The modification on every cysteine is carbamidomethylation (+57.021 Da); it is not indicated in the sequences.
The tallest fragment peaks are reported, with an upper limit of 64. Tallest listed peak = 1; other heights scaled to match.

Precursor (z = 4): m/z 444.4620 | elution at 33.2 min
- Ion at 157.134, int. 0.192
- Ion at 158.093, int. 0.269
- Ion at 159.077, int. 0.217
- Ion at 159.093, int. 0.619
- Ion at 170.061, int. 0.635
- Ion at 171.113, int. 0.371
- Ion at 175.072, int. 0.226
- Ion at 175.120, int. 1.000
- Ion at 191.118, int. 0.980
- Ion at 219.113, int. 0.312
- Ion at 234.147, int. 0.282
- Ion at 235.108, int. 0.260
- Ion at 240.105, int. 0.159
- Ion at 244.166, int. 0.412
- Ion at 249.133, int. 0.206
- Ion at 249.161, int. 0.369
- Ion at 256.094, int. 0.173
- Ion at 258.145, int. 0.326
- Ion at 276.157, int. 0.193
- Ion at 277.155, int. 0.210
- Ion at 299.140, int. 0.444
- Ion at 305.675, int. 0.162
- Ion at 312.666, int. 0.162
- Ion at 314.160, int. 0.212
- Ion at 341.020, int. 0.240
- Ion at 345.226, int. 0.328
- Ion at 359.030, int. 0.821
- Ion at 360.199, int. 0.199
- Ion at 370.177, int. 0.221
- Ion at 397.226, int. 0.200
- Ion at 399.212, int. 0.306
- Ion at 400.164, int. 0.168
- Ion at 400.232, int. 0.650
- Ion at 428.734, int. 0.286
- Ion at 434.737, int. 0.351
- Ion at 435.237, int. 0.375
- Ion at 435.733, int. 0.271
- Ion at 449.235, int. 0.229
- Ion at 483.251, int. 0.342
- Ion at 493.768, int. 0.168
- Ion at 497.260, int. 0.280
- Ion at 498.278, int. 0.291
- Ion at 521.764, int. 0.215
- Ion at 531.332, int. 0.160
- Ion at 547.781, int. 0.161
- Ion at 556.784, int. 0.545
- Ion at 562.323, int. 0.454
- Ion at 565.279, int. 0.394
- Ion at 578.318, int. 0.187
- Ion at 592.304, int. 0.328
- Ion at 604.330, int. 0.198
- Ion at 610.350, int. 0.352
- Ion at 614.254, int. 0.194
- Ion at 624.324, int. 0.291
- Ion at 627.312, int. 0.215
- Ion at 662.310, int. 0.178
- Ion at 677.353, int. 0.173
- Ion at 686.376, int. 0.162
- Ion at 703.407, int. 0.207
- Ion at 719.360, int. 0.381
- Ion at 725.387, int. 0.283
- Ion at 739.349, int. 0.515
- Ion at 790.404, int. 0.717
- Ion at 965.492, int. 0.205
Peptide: WATHGEPSAVN(deam)SHPQR
Assignment confidence: leaning
Precursor neutral mass: 1773.819 Da
Peak identities:
mz,ion
175.120,y1+
400.232,y3+
159.093,immonium W
739.349,y6+
624.324,y5+
158.093,y1-NH3+
370.177,y6++
312.666,y5++

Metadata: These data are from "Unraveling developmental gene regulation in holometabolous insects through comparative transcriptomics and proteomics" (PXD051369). Origin (species): Bombyx mori. The sample was digested using trypsin. Measured on Orbitrap Exploris 480 (HCD).